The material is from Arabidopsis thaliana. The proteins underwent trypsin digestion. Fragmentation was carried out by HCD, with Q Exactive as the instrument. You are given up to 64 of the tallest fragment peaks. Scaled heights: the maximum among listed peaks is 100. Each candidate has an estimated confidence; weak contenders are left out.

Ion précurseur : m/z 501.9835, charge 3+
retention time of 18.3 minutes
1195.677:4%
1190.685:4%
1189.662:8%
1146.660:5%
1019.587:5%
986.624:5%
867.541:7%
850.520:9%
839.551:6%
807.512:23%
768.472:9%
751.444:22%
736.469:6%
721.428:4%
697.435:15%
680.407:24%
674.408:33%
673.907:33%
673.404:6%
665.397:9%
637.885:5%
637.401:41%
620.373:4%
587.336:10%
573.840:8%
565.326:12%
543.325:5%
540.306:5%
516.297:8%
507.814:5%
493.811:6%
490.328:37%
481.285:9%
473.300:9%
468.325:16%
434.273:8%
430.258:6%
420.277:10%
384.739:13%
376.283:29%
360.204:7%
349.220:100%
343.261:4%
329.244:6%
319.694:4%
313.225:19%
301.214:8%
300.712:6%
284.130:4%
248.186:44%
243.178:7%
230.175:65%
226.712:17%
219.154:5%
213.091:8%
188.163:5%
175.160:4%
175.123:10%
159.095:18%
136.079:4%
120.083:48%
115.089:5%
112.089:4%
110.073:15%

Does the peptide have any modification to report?
Yes - a TMT 6/10/11-plex tag on the N-terminus and a TMT 6/10/11-plex tag on K9.

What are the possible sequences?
{"[TMT6plex]-VRPDAVFNK[TMT6plex]": "almost certain"}

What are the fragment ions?
376.283: y1 +K[TMT6plex]
490.328: y2 +N
637.401: y3 +F
736.469: y4 +V
807.512: y5 +A
1019.587: y7 +PD
329.244: b1 +[TMT6plex]-V
243.178: b2 2+ +R
697.435: b4 +PD
349.220: b4 2+
768.472: b5 +A
384.739: b5 2+
867.541: b6 +V
434.273: b6 2+
507.814: b7 2+ +F
473.300: y2-NH3
620.373: y3-NH3
468.325: b2-NH3
680.407: b4-NH3
751.444: b5-NH3
850.520: b6-NH3
839.551: a6
213.091: int(PD)
284.130: int(PDA)
112.089: imm R-NH3
120.083: imm F
230.175: intact tag

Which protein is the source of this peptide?
glucose-6-phosphate 1-epimerase (At5g66530, Q9FJY6), residues 81 to 89 (shared; other genes: 2).

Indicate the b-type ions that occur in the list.
b1, b2, b4, b5, b6 and b7.